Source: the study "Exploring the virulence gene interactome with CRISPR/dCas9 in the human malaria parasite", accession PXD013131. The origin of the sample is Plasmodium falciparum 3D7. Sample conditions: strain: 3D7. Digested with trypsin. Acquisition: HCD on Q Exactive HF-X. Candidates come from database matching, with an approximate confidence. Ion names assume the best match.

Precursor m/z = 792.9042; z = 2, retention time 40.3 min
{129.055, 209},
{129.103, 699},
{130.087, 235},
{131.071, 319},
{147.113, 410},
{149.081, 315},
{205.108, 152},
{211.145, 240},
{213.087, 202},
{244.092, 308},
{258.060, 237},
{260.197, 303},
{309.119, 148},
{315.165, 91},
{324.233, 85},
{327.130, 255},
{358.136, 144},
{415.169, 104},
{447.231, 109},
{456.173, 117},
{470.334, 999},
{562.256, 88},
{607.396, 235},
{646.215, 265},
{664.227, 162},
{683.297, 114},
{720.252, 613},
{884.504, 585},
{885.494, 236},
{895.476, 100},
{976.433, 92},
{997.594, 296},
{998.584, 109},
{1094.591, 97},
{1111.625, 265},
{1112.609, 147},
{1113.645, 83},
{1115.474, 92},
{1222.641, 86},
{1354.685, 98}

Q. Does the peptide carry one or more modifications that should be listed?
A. No modification to report.

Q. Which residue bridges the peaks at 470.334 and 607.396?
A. Delta = 137.062; match: histidine (H) (residue mass 137.059).

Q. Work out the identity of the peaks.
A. 147.11 (y1), 260.20 (y2), 470.33 (y4), 607.40 (y5), 884.50 (y7), 997.59 (y8), 1111.63 (y9), 1115.47 (b9), 129.10 (y1-H2O), 130.09 (y1-NH3), 1094.59 (y9-NH3), 1222.64 (y10-H2O), 213.09 (b2-H2O), 327.13 (b3-H2O), 456.17 (b4-H2O), 683.30 (b6-H2O), 211.15 (int PL), 244.09 (int NE), 358.14 (int NEN)

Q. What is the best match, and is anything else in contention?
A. ETNENINYHPLIK
Confidence: 99%

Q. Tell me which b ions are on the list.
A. b9.

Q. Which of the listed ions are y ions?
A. y1, y2, y4, y5, y7, y8 and y9.